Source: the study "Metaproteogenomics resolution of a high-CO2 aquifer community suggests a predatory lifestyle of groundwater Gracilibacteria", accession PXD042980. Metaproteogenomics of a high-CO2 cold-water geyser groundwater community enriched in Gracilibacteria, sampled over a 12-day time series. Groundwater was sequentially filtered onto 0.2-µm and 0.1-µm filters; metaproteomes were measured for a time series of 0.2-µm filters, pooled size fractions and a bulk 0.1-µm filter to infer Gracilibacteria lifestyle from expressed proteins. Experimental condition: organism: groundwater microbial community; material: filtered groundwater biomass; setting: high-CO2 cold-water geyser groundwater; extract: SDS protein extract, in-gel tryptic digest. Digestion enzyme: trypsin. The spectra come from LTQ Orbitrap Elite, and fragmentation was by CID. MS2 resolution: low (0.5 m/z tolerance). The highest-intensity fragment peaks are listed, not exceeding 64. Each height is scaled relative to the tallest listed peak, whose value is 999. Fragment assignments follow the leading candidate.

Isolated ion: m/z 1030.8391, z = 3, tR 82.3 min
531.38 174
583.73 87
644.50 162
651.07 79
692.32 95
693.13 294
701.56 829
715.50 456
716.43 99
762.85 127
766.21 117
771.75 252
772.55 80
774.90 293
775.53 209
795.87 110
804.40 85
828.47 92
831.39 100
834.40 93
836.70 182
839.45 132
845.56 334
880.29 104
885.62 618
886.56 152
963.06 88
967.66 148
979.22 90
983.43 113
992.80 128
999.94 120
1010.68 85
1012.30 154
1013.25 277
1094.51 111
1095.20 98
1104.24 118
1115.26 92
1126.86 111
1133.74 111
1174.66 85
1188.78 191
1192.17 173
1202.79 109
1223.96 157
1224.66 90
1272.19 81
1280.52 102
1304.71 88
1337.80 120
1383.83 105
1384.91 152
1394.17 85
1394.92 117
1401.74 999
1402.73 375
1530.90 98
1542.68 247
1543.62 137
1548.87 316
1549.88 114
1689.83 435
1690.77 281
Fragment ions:
531.38 → y4
644.50 → y5
715.50 → y6
828.47 → y7
885.62 → y8
1133.74 → y10
1304.71 → y12
1401.74 → y13
701.56 → y13^2
1548.87 → y14
774.90 → y14^2
1126.86 → y20^2
1192.17 → y21^2
839.45 → b8
967.66 → b9
651.07 → b12^2
1542.68 → b14
1689.83 → b15
845.56 → b15^2
1188.78 → b22^2
1337.80 → b25^2
1394.17 → b26^2
1383.83 → y13-18
1530.90 → y14-18
836.70 → b15-18^2
716.43 → y6+i
886.56 → y8+i
1402.73 → y13+i
1543.62 → b14+i
1549.88 → y14+i
1690.77 → b15+i
Candidates, best first:
1) VHGLSDVMQGEM[Oxidation]LEFPGNTFGLALNLER (0.70)
2) VHGLSDVM[Oxidation]QGEMLEFPGNTFGLALNLER (0.30)
Neutral mass: 3089.495 Da